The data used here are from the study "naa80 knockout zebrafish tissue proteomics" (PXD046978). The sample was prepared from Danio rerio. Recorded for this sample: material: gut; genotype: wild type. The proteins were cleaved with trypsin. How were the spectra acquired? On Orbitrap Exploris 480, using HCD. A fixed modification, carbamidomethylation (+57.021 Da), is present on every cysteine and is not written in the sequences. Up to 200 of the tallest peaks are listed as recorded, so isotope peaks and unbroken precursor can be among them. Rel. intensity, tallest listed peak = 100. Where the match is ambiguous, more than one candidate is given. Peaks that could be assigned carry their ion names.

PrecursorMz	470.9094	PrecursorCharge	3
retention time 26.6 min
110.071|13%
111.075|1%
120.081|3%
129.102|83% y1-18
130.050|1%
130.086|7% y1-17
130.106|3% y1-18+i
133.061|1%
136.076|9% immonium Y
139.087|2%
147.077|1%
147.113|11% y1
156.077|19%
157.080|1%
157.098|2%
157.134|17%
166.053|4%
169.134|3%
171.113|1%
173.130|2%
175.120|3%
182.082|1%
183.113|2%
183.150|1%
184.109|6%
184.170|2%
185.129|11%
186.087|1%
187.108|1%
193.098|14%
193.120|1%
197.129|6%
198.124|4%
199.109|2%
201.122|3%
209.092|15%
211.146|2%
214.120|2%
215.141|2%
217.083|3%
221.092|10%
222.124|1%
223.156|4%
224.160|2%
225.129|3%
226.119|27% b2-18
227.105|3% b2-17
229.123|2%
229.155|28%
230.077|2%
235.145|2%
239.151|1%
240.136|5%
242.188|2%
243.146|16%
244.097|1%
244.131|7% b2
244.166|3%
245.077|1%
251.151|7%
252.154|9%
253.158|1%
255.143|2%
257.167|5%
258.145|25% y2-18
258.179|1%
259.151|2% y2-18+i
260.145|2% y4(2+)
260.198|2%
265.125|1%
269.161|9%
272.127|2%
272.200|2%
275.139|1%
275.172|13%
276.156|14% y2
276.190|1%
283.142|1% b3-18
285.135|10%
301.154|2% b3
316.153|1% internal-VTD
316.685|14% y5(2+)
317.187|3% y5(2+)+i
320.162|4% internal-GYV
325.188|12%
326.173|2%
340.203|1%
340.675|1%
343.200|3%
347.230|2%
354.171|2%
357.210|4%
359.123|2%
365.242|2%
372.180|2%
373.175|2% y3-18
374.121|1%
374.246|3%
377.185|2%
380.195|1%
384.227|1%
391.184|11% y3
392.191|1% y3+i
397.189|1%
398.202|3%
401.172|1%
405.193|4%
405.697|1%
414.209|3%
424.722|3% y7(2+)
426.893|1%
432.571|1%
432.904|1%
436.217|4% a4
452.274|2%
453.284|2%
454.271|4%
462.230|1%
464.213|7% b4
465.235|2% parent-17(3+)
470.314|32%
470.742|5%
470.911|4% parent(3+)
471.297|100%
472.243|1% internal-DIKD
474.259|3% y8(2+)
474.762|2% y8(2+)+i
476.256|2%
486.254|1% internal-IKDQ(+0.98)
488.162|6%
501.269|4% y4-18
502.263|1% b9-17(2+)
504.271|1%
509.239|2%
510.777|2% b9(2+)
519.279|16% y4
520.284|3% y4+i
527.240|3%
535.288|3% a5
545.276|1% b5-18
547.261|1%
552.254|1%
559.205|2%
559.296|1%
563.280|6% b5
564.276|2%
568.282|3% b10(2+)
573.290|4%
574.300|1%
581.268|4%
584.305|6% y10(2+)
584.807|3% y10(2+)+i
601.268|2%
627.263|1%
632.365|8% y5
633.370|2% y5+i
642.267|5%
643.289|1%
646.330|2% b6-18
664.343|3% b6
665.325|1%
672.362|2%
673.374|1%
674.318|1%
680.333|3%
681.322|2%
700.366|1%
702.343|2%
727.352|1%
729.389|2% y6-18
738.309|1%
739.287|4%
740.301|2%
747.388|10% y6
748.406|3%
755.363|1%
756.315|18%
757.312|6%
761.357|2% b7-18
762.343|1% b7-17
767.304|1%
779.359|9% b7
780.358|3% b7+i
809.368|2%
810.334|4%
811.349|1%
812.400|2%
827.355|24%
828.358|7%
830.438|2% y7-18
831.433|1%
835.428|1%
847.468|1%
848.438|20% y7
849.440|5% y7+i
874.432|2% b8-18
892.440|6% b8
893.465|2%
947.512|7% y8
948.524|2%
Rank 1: DKGYVTDIKDQ(+0.98)K - very likely, 95%
Mods: deamidation on Q11 | Mass error: +1.8 ppm | Matched intensity: 38% | Cleavages seen: 10 of 11 | Protein match: Cathepsin L.1 isoform X1 (ctsl.1, A0A8M2B577) | Taxon: Danio rerio | Observed mass: 1409.706 Da